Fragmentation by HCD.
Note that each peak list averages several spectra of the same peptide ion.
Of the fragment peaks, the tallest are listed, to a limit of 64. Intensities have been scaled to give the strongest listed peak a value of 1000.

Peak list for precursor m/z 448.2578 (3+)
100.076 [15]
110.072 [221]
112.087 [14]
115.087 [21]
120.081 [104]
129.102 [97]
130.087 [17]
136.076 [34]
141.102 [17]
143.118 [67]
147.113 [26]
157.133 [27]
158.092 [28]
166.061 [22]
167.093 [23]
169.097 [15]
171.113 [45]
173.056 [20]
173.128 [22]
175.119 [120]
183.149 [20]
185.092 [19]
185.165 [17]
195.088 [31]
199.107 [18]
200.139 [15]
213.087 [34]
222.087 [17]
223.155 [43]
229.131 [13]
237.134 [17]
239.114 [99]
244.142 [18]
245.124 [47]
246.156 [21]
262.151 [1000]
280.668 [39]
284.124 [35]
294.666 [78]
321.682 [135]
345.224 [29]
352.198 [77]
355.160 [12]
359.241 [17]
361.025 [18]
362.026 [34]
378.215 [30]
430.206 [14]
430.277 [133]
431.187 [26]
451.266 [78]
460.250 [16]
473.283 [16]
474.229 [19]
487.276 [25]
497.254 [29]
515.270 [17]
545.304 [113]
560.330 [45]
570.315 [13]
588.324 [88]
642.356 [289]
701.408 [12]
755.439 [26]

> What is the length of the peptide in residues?
A total of 12 residues.

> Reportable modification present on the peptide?
No modification to report.

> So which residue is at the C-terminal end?
Arginine (R)

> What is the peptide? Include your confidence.
1. THIVHLPDAIAR (very strong, 99%)

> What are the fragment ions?
110.072 imm. H, 112.087 imm. R-NH3, 158.092 y1-NH3, 175.119 y1, 185.092 int. PD-CO, 213.087 int. PD, 229.131 y2-NH3, 237.134 int. VH, 239.114 b2, 246.156 y2, 284.124 int. PDA, 294.666 b5^2, 321.682 y6^2, 352.198 b3, 359.241 y3, 430.277 y4, 451.266 b4, 487.276 int. HIVH, 545.304 y5, 560.330 a5, 570.315 b5-H2O, 588.324 b5, 642.356 y6, 701.408 b6, 755.439 y7

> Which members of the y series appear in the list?
y1, y2, y3, y4, y5, y6 and y7.